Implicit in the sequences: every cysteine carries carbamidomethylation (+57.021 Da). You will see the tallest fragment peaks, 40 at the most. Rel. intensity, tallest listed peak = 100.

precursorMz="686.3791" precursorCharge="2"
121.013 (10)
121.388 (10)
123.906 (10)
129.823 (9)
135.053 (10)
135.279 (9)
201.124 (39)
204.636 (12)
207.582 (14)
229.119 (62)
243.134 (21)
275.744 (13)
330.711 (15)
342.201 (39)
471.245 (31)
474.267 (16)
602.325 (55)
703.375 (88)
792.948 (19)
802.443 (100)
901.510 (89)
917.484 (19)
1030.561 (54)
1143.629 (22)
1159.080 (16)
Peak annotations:
802.44  y8+
901.51  y9+
703.38  y7+
229.12  b2+
602.33  y6+
1030.56  y10+
201.12  a2+
342.20  b3+
471.25  b4+
1143.63  y11+
243.13  int. LE
474.27  y4+
Candidate: DILEVVTGAGERL
Estimated confidence: firm, 99%
Mods: none; Formula: C59H102N16O21; Theoretical neutral mass: 1370.7405 Da; Share of listed intensity explained: 79%; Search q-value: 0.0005; Protein's organism: Ferrimicrobium acidiphilum; Neutral mass: 1370.744 Da

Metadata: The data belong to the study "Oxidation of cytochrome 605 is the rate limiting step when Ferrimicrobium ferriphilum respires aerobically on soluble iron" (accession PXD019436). Source organism: Ferrimicrobium acidiphilum DSM 19497. Experimental condition: strain: DSM 19497; material: cells. The proteins were cleaved with trypsin. The spectra come from Orbitrap Fusion, and fragmentation was by HCD.